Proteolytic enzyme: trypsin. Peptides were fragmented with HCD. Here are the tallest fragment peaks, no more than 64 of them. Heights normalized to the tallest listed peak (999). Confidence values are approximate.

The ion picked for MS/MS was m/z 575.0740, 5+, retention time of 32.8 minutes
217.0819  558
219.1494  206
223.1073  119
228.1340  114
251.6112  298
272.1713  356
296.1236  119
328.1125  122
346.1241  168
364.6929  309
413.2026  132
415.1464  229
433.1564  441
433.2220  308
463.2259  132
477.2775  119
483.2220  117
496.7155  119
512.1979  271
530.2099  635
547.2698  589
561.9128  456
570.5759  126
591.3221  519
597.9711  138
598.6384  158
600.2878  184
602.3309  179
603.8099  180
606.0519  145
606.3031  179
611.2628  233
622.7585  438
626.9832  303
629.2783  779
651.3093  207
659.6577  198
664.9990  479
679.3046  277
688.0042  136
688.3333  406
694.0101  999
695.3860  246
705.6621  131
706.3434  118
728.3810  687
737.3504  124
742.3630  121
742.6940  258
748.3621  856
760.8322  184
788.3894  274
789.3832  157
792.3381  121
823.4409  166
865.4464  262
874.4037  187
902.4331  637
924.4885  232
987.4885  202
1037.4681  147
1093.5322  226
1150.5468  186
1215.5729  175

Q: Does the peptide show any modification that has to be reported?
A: None to report.

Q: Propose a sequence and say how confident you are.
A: SEESPVYSNSSVRNELPMHHNSSRK
How sure: very strong, 99%

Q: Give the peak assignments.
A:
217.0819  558 [b2]
219.1494  206 [?]
223.1073  119 [?]
228.1340  114 [?]
251.6112  298 [?]
272.1713  356 [?]
296.1236  119 [?]
328.1125  122 [b3-H2O]
346.1241  168 [b3]
364.6929  309 [y6++]
413.2026  132 [ESPV internal]
415.1464  229 [b4-H2O]
433.1564  441 [b4]
433.2220  308 [y7++]
463.2259  132 [?]
477.2775  119 [y4]
483.2220  117 [?]
496.7155  119 [?]
512.1979  271 [b5-H2O]
530.2099  635 [b5]
547.2698  589 [y9++]
561.9128  456 [?]
570.5759  126 [?]
591.3221  519 [y5]
597.9711  138 [y15+++]
598.6384  158 [?]
600.2878  184 [?]
602.3309  179 [?]
603.8099  180 [y10++]
606.0519  145 [?]
606.3031  179 [?]
611.2628  233 [b6-H2O]
622.7585  438 [?]
626.9832  303 [y16+++]
629.2783  779 [b6]
651.3093  207 [?]
659.6577  198 [?]
664.9990  479 [y17+++]
679.3046  277 [?]
688.0042  136 [?]
688.3333  406 [?]
694.0101  999 [y18+++]
695.3860  246 [?]
705.6621  131 [?]
706.3434  118 [?]
728.3810  687 [y6]
737.3504  124 [?]
742.3630  121 [?]
742.6940  258 [?]
748.3621  856 [y19+++]
760.8322  184 [?]
788.3894  274 [?]
789.3832  157 [?]
792.3381  121 [b7]
823.4409  166 [?]
865.4464  262 [y7]
874.4037  187 [?]
902.4331  637 [?]
924.4885  232 [?]
987.4885  202 [?]
1037.4681  147 [?]
1093.5322  226 [y9]
1150.5468  186 [?]
1215.5729  175 [?]

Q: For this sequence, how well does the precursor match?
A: The calculated m/z comes out at 575.0746, for an error of -1.0 ppm.

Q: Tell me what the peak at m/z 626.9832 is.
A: At m/z 626.9832 the ion is y16+++, which denotes the last 16 residues (SSVRNELPMHHNSSRK), charge 3+.

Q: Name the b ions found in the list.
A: b2, b3, b4, b5, b6 and b7.

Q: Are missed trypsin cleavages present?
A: 2 missed: after R13 and R24.